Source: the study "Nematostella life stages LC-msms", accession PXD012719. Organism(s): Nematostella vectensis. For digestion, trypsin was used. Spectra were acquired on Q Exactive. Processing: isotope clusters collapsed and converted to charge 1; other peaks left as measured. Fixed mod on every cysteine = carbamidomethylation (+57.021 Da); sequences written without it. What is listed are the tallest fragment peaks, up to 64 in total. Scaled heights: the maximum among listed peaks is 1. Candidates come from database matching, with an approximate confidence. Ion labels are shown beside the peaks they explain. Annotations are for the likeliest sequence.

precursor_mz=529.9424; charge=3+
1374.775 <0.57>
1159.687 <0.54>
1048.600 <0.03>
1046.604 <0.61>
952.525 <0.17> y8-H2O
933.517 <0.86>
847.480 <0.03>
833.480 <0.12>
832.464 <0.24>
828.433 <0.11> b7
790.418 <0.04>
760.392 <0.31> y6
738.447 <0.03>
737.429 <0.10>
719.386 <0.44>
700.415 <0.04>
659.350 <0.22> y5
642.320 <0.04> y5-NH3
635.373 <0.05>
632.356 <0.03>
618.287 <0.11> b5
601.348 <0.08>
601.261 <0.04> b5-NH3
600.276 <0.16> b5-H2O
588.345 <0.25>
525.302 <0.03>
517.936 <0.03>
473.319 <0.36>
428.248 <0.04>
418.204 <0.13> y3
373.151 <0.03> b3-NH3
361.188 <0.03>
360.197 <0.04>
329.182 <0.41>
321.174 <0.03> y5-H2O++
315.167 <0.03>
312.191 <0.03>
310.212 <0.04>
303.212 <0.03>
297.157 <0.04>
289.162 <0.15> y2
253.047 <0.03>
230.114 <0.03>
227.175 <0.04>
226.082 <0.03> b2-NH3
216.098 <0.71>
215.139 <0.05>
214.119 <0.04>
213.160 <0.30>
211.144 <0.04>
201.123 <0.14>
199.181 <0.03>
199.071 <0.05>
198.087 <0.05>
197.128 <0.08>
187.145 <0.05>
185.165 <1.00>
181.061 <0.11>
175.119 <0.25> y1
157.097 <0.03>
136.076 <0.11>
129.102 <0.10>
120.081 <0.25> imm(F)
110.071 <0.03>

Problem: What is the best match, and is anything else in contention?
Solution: QNFLDPLTQLENR
Reliability: 99%

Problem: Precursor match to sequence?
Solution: The calculated m/z comes out at 529.9424, for an error of +0.1 ppm.

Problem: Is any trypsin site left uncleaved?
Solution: Zero.

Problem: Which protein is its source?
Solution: Endophilin-A (NEMVEDRAFT_v1g194841, A7SYP4), residues 137 to 149.

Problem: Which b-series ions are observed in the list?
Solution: b5 and b7.